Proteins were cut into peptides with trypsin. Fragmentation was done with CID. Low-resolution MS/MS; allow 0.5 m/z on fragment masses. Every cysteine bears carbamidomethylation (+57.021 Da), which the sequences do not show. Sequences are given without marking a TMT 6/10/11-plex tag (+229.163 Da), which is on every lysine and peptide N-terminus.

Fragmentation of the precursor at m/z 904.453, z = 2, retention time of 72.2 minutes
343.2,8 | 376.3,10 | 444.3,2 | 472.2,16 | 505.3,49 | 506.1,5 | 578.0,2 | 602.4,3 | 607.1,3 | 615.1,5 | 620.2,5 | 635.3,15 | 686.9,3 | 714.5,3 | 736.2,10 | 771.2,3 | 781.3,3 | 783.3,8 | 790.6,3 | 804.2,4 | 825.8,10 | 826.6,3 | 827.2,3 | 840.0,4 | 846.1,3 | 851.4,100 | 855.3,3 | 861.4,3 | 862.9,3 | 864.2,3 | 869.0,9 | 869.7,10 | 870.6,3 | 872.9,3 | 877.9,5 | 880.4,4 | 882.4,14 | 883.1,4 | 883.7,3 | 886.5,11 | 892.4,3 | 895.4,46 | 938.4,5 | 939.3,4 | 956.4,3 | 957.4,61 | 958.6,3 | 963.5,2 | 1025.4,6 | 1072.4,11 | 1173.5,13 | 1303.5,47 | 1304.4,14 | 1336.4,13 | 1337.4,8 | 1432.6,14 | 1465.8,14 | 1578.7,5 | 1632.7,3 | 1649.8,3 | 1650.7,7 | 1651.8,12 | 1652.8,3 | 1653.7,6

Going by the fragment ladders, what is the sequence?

The precursor's neutral mass is 1806.891 Da, given m/z 904.453 and charge 2+.

y ions, from the C-terminus, starting at water plus a proton (19.018):
y1 376.3: +357.3 = K(+229.16)
y2 505.3: +129.0 = E
y3 620.2: +114.9 = D
y4 783.3: +163.1 = Y
y6 957.4: +174.1 = a gap consistent with S + S
y7 1072.4: +115.0 = D
y8 1173.5: +101.1 = T
y9 1336.4: +162.9 = Y
Subtract the last y ion from the whole peptide (MH+): 471.5 = maybe E + L/I, or N + Q, after taking off the terminal +229.16; order not shown

b ions in order from the N-terminus, measured from a proton (1.007):
b1 343.2: +342.2 = L/I with the terminal +229.16
b2 472.2: +129.0 = E
b3 635.3: +163.1 = Y
b4 736.2: +100.9 = T
b5 851.4: +115.2 = D
b6 938.4: +87.0 = S
b7 1025.4: +87.0 = S
b9 1303.5: +278.1 = maybe D + Y, or F + M, or M + M(+15.99); order not shown
b10 1432.6: +129.1 = E
(MH+ - H2O) less the final b ion: 357.3 = K(+229.16)

The matched peptide reads LEYTDSSYDEK and has a calculated mass of 1806.893 Da. These steps cannot tell L from I.

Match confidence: confident
Peak labels: b1 343.2 | y1 376.3 | a2 444.3 | b2 472.2 | y2 505.3 | y3 620.2 | b3 635.3 | b4 736.2 | y4 783.3 | b5 851.4 | p-H2O^2+ 895.4 | b6 938.4 | y6 957.4 | y6 iso1 958.6 | b7 1025.4 | y7 1072.4 | y8 1173.5 | b9 1303.5 | b9 iso1 1304.4 | y9 1336.4 | y9 iso1 1337.4 | b10 1432.6